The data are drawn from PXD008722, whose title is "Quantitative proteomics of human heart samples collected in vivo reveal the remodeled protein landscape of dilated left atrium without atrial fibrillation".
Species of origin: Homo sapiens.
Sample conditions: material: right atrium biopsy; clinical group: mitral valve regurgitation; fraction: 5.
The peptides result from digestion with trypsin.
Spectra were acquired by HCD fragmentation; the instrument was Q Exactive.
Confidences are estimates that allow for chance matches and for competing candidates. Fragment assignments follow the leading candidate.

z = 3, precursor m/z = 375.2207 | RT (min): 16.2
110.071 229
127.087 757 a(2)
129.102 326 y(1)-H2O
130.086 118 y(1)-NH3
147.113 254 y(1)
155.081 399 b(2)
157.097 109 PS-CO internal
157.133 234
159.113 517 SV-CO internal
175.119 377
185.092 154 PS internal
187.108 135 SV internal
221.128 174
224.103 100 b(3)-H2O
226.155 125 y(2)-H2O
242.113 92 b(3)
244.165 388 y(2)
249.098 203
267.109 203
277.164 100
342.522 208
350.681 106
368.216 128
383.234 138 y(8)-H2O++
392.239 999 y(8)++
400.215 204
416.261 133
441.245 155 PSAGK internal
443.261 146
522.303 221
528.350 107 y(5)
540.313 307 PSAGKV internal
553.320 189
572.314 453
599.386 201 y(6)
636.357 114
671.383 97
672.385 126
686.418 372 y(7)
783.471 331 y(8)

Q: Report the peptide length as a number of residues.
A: Residue count: 12.

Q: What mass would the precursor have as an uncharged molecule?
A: That works out to 1122.640 Da: (m/z − 1.00728) × 3.

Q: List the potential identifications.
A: GPSVPSAGKVPK (0.99)

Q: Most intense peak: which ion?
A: The peak at m/z 392.239 is y(8)++: the last 8 residues (PSAGKVPK), charge 2+.

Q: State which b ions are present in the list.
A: b2 and b3.

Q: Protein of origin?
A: Unconventional myosin-XVIIIb (MYO18B, Q8IUG5), residues 615 to 626.